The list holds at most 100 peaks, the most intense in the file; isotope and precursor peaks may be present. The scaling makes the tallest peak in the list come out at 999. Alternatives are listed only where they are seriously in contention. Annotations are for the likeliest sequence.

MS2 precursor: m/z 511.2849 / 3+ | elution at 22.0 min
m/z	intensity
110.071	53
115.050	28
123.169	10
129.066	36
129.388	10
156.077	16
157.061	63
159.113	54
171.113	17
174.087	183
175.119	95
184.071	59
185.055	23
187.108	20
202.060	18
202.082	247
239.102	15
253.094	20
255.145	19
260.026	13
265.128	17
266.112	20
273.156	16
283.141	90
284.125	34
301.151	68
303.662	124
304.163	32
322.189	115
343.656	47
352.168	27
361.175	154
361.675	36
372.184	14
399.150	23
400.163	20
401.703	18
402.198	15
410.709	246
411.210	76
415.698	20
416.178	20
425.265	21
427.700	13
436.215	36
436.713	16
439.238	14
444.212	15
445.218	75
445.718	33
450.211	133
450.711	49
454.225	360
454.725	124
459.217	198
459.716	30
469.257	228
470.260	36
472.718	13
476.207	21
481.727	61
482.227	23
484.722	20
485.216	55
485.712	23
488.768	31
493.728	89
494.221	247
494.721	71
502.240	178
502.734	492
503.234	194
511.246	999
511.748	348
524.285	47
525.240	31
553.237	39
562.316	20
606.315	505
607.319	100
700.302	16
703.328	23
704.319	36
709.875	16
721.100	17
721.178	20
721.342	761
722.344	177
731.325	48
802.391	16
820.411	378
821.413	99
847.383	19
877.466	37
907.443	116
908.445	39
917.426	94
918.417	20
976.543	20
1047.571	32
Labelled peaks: 175.119 is y1; 425.265 is y3; 562.316 is y4; 877.466 is y7; 439.238 is y7 2+; 976.543 is y8; 488.768 is y8 2+; 1047.571 is y9; 524.285 is y9 2+; 709.875 is y13 2+; 171.113 is b2; 372.184 is b4; 273.156 is y4-NH3 2+; 110.071 is H immonium
Shortlist:
#1 LGSNIAVSDLHHLR: 90%
Modified residues: none
Monoisotopic mass: 1530.8267 Da
Bonds covered: 9 of 13
Protein: Endonuclease I (Celly_1084, F0REV8)
Precursor neutral mass: 1530.833 Da
Residues whose order the peaks leave open: S3-N4, S8-L10, H12-L13
Probably co-isolated: NSVDHFFR (2+, m/z 511.25): 202.082 is b2; 301.151 is b3; 322.189 is y2; 416.178 is b4; 469.257 is y3; 553.237 is b5; 606.315 is y4; 700.302 is b6; 721.342 is y5; 820.411 is y6; 907.443 is y7

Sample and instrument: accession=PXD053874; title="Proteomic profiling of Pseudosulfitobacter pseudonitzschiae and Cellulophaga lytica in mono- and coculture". The study's record names Cellulophaga lytica and Pseudosulfitobacter pseudonitzschiae. Conditions of this sample: material: cells from agar colonies; medium: RMAR agar (1.2% agar). Cleaved with trypsin. These are HCD spectra acquired on Orbitrap Exploris 480.